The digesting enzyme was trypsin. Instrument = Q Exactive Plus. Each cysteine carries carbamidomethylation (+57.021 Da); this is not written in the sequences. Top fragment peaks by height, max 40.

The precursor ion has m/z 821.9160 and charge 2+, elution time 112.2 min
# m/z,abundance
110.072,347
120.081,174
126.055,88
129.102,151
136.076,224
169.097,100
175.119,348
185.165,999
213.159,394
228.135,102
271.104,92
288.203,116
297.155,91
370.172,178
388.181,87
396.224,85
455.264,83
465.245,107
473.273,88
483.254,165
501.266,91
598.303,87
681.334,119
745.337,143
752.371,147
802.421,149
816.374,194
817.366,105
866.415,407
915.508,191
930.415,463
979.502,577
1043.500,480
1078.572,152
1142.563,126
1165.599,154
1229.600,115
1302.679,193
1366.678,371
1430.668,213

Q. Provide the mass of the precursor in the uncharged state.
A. 1641.817 Da, i.e. (m/z − 1.00728) × 2.

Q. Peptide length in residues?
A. A total of 15 residues.

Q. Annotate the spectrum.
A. 185.165 [a2], 979.502 [y8-CH4SO], 1043.500 [y8], 930.415 [y7], 866.415 [y7-CH4SO], 213.159 [b2], 1366.678 [y13-CH4SO], 175.119 [y1], 136.076 [Imm-Y], 1430.668 [y13], 816.374 [y6], 483.254 [b6-H2O], 1165.599 [y10-CH4SO], 1078.572 [y9-CH4SO], 752.371 [y6-CH4SO], 745.337 [y5], 1142.563 [y9], 681.334 [y5-CH4SO], 288.203 [y2], 1229.600 [y10], 228.135 [internal LN], 501.266 [b6], 473.273 [a6], 598.303 [y4], 396.224 [b5-H2O]

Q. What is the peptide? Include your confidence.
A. VLGGSSVLNAM[+15.9949]M[+15.9949]YIR
Confidence: high, 99%

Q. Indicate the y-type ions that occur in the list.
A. y1, y2, y4, y5, y6, y7, y8, y9, y10 and y13.